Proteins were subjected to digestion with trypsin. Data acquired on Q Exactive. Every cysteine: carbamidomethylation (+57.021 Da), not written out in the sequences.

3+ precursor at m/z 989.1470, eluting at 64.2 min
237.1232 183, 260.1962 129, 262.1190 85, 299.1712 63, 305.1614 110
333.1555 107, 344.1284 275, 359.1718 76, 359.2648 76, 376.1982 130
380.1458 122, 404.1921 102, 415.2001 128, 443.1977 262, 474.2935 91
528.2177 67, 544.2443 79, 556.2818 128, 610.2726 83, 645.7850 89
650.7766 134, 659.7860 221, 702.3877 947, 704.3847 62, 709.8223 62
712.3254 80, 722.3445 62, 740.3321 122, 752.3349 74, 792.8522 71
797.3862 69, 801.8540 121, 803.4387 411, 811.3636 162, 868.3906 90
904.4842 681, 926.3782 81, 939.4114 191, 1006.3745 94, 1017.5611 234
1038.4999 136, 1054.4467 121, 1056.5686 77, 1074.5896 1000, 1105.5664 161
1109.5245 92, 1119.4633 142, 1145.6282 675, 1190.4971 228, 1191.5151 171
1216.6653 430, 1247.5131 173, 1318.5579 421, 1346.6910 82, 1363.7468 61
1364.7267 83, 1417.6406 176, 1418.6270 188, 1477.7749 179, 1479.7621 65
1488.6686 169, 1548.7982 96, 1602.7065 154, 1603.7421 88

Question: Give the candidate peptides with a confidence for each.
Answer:
1. TYDPMTHCLAGAVAGGFAAGLTTPMDVIK - 99%

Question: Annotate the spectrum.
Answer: a2 = 237.1232, y2 = 260.1962, GGF internal = 262.1190, AGAV internal = 299.1712, AGGF internal = 333.1555, DPM internal = 344.1284, y3 = 359.2648, b3 = 380.1458, PMDV internal = 443.1977, y4 = 474.2935, PMDVI internal = 556.2818, b12-18^2+ = 650.7766, b12^2+ = 659.7860, y6 = 702.3877, b16-18^2+ = 792.8522, b16^2+ = 801.8540, y7 = 803.4387, y8 = 904.4842, b8 = 1006.3745, y9 = 1017.5611, y10-18 = 1056.5686, y10 = 1074.5896, b9 = 1119.4633, y11 = 1145.6282, b10 = 1190.4971, y12 = 1216.6653, b11 = 1247.5131, b12 = 1318.5579, y13-17 = 1346.6910, y13 = 1363.7468, b13 = 1417.6406, y15 = 1477.7749, b14 = 1488.6686, y16 = 1548.7982, b16 = 1602.7065

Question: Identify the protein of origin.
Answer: Uncharacterized protein (FUG_LOCUS350146, A0A2H3G1J8, Gibberella zeae), residues 229 to 257.